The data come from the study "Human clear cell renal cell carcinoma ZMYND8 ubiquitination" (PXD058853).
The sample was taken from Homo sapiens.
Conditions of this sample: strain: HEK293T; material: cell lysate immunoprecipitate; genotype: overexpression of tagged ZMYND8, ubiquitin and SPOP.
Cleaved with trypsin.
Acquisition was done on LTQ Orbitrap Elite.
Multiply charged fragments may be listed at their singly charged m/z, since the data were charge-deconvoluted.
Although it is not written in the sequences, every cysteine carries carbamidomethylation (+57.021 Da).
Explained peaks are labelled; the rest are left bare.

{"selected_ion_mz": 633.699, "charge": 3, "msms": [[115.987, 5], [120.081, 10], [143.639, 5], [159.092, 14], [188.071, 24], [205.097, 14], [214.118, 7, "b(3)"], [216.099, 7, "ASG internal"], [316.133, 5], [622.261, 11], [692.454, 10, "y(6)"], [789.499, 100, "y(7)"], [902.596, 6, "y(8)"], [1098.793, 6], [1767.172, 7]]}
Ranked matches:
  AAAAAAAAAASGAAIPPLIPPR, possible
Measured neutral mass: 1898.075 Da